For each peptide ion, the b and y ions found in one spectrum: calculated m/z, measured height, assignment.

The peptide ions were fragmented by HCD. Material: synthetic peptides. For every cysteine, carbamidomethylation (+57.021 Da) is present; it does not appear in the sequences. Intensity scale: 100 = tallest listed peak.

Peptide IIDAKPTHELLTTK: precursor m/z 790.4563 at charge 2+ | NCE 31
147.113 15 y1
227.175 22 b2
248.160 14 y2
342.202 53 b3
349.208 20 y3
413.239 21 b4
462.292 5 y4
503.272 3 b9++
520.293 10 y9++
541.334 4 b5
559.814 8 b10++
575.376 4 y5
584.340 9 y10++
619.859 13 y11++
677.372 24 y12++
733.914 5 y13++
1005.536 5 b9
1039.578 100 y9
1167.673 9 y10
1231.704 9 b11
1238.710 4 y11
1353.737 15 y12

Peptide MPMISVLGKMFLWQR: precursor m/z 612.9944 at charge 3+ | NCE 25
175.119 6 y1
229.101 12 b2
303.178 4 y2
360.141 12 b3
440.729 5 y6++
473.225 6 b4
489.257 8 y3
533.287 7 y8++
589.829 5 y9++
602.341 11 y4
639.363 6 y10++
682.879 47 y11++
739.421 32 y12++
749.409 6 y5
772.410 5 b7
804.941 44 y13++
853.468 100 y14++
880.450 11 y6
957.526 4 b9
1178.650 4 y9

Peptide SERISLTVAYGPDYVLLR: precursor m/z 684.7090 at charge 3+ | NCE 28
175.119 10 y1
217.082 6 b2
288.203 6 y2
394.219 6 b7++
401.287 14 y3
438.253 62 y7++
443.753 13 b8++
466.764 22 y8++
479.272 12 b9++
486.267 3 b4
500.355 14 y4
548.295 14 y9++
560.803 2 b10++
573.299 3 b5
589.314 3 b11++
663.419 28 y5
686.383 8 b6
778.446 16 y6
787.431 34 b7
826.420 2 b15++
840.472 2 y15++
875.499 84 y7
886.499 39 b8
918.523 5 y16++
932.520 100 y8
957.536 75 b9
1095.583 47 y9
1120.600 20 b10
1166.620 16 y10
1177.621 21 b11
1265.689 2 y11

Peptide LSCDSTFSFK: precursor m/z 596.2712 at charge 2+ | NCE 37
147.113 52 y1
201.123 40 b2
294.181 58 y2
381.213 100 y3
496.213 7 y8++
528.282 68 y4
629.329 37 y5
716.361 87 y6
831.388 90 y7
991.419 51 y8
1078.451 64 y9

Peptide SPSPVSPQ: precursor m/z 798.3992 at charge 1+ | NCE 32
147.076 10 y1
185.092 26 b2
244.129 100 y2
272.124 17 b3
331.161 52 y3
369.177 9 b4
468.245 24 b5
527.282 45 y5
555.277 37 b6
614.314 6 y6

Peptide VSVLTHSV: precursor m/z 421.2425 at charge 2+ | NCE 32
118.086 9 y1
187.108 60 b2
205.118 11 y2
342.177 87 y3
443.225 75 y4
556.309 81 y5
637.367 14 b6
655.377 59 y6
724.399 27 b7
742.409 100 y7

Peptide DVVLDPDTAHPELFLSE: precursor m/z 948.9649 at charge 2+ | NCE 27
148.060 6 y1
215.103 66 b2
235.092 30 y2
314.171 100 b3
348.177 7 y3
427.255 18 b4
495.245 4 y4
542.282 16 b5
608.329 1 y5
678.328 8 y12++
735.841 1 y13++
775.380 3 b14++
792.383 3 y14++
831.922 2 b15++
834.424 10 y7
841.917 3 y15++
875.438 1 b16++
971.483 4 y8
1042.520 2 y9
1063.505 3 b10
1143.568 3 y10
1258.595 2 y11
1355.648 42 y12
1402.685 2 b13
1470.675 13 y13
1549.753 2 b14
1583.759 3 y14

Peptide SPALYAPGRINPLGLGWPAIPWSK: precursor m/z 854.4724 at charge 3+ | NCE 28
147.113 3 y1
185.092 14 b2
234.145 10 y2
256.129 54 b3
351.203 4 y6++
369.213 27 b4
399.729 5 y7++
420.224 3 y3
517.277 100 y4
532.277 12 b5
570.812 6 b11++
603.314 12 b6
619.338 4 b12++
630.361 5 y5
675.880 2 b13++
701.398 4 y6
704.391 5 b14++
760.933 2 b15++
789.444 5 b16++
798.451 40 y7
824.964 1 y15++
882.483 4 b17++
931.525 2 y17++
966.528 2 b19++
980.052 36 y18++
984.530 6 y8
1015.570 25 y19++
1026.573 2 b10
1041.552 12 y9
1097.102 32 y20++
1140.616 10 b11
1153.644 10 y21++
1154.636 11 y10
1189.163 7 y22++
1211.657 11 y11
1237.689 1 y23++
1350.753 2 b13
1407.774 2 b14
1421.794 2 y13
1577.880 3 b16
1648.921 2 y15

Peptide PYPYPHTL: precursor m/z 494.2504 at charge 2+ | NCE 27
132.102 18 y1
234.134 16 y4++
261.123 58 b2
358.176 7 b3
364.192 17 y6++
370.208 11 y3
378.179 6 b6++
428.703 3 b7++
445.724 4 y7++
467.261 87 y4
618.292 4 b5
630.325 11 y5
727.377 100 y6
755.351 3 b6

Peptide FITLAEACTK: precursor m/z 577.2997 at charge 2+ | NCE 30
147.113 1 y1
248.160 3 y2
261.160 27 b2
362.207 13 b3
408.191 9 y3
479.228 13 y4
608.271 16 y5
679.308 49 y6
792.392 24 y7
893.440 100 y8
1006.524 3 y9

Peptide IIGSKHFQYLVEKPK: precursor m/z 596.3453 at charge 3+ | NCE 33
147.113 15 y1
227.175 16 b2
244.166 58 y2
372.261 13 y3
456.259 6 b8++
501.303 12 y4
537.790 4 b9++
594.332 2 b10++
600.372 18 y5
644.856 22 y10++
708.904 3 y11++
713.456 10 y6
752.420 3 y12++
772.435 12 b13++
780.930 100 y13++
837.472 37 y14++
876.519 13 y7
1004.578 8 y8
1074.573 3 b9
1151.646 11 y9
1288.705 8 y10